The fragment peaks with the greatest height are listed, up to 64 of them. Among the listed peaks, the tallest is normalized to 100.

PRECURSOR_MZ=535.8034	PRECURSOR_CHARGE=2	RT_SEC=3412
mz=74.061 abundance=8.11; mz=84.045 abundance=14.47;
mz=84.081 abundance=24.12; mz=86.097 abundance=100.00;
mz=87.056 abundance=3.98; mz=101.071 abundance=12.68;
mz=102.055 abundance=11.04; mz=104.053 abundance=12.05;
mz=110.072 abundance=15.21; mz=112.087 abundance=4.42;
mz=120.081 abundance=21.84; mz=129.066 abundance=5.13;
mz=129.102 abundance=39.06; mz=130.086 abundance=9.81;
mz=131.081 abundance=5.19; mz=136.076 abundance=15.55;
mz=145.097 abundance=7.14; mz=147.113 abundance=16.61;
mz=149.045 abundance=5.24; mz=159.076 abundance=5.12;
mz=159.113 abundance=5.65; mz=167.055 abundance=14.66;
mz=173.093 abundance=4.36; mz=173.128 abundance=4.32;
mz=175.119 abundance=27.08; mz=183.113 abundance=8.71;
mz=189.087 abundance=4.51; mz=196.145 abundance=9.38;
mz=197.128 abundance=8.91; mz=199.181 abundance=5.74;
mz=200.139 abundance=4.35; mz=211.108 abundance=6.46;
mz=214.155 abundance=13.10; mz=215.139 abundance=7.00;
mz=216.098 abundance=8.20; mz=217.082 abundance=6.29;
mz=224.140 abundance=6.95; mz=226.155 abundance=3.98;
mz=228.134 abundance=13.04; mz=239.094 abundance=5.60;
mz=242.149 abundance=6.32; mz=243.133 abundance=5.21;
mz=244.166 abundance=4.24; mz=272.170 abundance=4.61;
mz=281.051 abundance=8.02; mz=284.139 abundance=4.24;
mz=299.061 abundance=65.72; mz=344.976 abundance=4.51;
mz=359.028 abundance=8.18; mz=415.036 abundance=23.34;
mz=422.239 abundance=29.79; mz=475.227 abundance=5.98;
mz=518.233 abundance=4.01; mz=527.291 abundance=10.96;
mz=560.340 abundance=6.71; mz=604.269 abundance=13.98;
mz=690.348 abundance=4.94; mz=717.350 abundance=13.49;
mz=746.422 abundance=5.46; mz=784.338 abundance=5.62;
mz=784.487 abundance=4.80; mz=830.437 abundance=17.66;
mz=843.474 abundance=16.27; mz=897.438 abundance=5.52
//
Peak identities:
147.11 y1 +K
560.34 y5
746.42 y6 +W
843.47 y7 +P
422.24 y7(2+)
228.13 b2 +LN
129.10 y1-H2O
130.09 y1-NH3
211.11 b2-NH3
200.14 a2
527.29 p-NH3(2+)
84.08 K-NH3 immonium
86.10 L/I immonium
87.06 N immonium
Proposed peptide: LNPWADKVK (prob. 99%)
Calculated monoisotopic mass: 1069.5920 Da
Cleavages seen: 4 of 8
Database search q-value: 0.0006

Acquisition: The study covers Homo sapiens and Mus musculus. Enzyme used for proteolysis: trypsin. Instrument: Q Exactive.